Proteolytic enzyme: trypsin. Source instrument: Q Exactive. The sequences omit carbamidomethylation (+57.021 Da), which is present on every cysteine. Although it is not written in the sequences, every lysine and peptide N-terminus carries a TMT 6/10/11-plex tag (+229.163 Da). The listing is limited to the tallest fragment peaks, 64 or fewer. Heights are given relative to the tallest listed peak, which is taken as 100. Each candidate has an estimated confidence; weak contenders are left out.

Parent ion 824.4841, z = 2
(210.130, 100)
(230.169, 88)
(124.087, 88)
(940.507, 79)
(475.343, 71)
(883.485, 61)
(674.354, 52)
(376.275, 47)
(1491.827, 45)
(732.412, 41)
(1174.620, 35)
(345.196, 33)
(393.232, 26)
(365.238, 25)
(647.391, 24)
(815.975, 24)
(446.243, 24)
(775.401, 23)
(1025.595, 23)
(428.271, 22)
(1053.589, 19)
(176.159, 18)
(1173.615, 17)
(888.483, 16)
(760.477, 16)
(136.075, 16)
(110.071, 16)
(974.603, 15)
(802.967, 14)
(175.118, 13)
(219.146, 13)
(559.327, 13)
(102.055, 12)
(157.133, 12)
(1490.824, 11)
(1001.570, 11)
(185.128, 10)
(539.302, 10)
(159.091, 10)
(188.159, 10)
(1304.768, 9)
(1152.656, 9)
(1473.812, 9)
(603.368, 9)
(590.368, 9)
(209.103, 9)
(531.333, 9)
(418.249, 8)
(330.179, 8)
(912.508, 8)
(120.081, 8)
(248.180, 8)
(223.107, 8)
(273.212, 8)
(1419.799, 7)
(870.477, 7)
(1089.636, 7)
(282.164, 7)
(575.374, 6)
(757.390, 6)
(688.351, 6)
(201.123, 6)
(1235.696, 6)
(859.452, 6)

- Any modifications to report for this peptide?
  Modifications to report: none.

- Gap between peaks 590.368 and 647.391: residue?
  With a residue mass of 57.021, glycine (G) matches the gap of 57.023.

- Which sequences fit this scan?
  1. DTIDTILGDVK (confident)

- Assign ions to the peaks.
  y_1 376.28; y_2 475.34; y_3 590.37; y_4 647.39; y_5 760.48; y_7 974.60; y_8 1089.64; b_1 345.20; b_2 446.24; b_3 559.33; b_4 674.35; b_5 775.40; b_6 888.48; b_7 1001.57; b_9 1173.62; b_5-H2O 757.39; b_6-H2O 870.48; a_2 418.25; a_3 531.33; whole tag 230.17

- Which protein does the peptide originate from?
  Trans-1,2-dihydrobenzene-1,2-diol dehydrogenase (NEMVEDRAFT_v1g172894, A7SPL2), residues 145 to 155.

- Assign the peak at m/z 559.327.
  You are looking at b_3 at m/z 559.327, which corresponds to the first 3 residues (DTI), charge 1+.